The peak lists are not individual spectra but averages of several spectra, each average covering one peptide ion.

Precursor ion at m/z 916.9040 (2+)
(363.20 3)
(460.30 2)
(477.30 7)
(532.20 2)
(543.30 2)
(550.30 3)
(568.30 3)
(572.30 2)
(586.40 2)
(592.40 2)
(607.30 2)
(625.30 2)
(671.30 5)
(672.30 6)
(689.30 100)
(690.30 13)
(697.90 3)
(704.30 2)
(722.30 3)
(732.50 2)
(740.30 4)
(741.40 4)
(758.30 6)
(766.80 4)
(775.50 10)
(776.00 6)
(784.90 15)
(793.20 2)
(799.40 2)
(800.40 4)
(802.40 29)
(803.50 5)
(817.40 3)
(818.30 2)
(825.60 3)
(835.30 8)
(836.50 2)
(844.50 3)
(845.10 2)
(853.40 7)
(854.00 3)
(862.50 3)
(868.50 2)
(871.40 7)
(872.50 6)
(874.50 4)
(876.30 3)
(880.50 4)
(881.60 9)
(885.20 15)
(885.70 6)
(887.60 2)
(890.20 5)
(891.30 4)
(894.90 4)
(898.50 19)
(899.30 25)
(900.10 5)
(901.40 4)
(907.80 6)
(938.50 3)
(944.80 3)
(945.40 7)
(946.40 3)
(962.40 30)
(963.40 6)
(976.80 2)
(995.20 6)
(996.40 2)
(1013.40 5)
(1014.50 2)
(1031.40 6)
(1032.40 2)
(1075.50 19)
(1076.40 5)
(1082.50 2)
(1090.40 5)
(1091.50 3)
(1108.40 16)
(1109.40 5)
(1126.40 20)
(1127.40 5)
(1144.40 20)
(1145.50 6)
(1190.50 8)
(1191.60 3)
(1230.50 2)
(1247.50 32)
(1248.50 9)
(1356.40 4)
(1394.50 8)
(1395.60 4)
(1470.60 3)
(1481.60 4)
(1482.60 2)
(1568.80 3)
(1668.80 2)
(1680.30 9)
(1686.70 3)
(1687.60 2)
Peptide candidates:
* YTSSFGDLC(cam)LPDNSEK (confidence 0.99)
Modifications: carbamidomethylation on C9
Formula: C78H117N19O30S
Backbone bonds with an ion: 13 of 15
Organism: Schizosaccharomyces pombe
Order not fixed by the main ion series: P11-D12, S14-E15
Identified fragments: 689.30 (y(6)+), 1247.50 (y(11)+), 962.40 (y(8)+), 802.40 (y(7)+), 1126.40 (b(10)-H2O+), 1144.40 (b(10)+), 1075.50 (y(9)+), 784.90 (y(14)++), 690.30 (y(6)+ iso1), 1248.50 (y(11)+ iso1), 1190.50 (y(10)+), 835.30 (y(15)++), 1394.50 (y(12)+), 871.40 (b(8)+), 945.40 (y(8)-NH3+), 477.30 (y(4)+), 853.40 (b(8)-H2O+), 1031.40 (b(9)+), 963.40 (y(8)+ iso1), 672.30 (y(6)-NH3+), 758.30 (b(7)+), 1145.50 (b(10)+ iso1), 1013.40 (b(9)-H2O+), 803.50 (y(7)+ iso1), 671.30 (y(6)-H2O+), 1127.40 (b(10)-H2O+ iso1), 1076.40 (y(9)+ iso1), 1481.60 (y(13)+), 1395.60 (y(12)+ iso1), 740.30 (b(7)-H2O+), 1686.70 (b(15)+), 1568.80 (y(14)+), 1191.60 (y(10)+ iso1), 568.30 (b(5)-H2O+), 697.90 (y(12)++), 1470.60 (b(13)+), 363.20 (y(3)+), 946.40 (y(8)-NH3+ iso1), 1230.50 (y(11)-NH3+), 1014.50 (b(9)-H2O+ iso1), 1482.60 (y(13)+ iso1), 625.30 (b(6)-H2O+), 1032.40 (b(9)+ iso1), 1687.60 (b(15)+ iso1)

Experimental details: The sample material stems from Schizosaccharomyces pombe. Fragmentation mode: CID. Fragments were measured at unit resolution, so match them within 0.5 m/z.